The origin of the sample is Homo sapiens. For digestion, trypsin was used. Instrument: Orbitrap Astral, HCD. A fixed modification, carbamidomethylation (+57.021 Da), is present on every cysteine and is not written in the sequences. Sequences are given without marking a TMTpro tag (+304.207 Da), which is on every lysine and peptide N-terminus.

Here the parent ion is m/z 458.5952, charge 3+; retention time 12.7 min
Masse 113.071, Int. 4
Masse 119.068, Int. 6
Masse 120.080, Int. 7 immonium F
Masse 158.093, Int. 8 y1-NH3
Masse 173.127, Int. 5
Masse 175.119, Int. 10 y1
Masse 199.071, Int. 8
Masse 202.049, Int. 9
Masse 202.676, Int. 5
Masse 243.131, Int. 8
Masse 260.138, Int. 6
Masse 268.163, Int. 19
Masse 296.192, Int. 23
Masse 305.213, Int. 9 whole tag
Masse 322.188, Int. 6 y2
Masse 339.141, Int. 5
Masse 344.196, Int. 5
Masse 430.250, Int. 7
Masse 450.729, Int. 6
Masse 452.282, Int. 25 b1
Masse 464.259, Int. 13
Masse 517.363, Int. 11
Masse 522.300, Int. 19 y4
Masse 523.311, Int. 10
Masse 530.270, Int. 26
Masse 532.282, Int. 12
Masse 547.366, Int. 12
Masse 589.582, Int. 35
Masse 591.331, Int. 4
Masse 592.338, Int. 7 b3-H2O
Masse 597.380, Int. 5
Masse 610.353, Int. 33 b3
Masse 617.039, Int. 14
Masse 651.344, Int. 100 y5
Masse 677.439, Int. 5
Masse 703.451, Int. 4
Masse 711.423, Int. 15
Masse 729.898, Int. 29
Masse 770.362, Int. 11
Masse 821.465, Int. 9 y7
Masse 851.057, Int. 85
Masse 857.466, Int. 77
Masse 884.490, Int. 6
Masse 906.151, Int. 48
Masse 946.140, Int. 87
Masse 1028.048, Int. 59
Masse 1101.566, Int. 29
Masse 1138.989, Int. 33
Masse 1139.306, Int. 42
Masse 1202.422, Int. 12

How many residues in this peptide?
The peptide is 9 residues long.

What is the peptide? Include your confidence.
FTGLESIFR
Reliability: 99%

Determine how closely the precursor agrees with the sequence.
The expected m/z is 458.5965, making the error -2.7 ppm.

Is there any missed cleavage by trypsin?
It has none.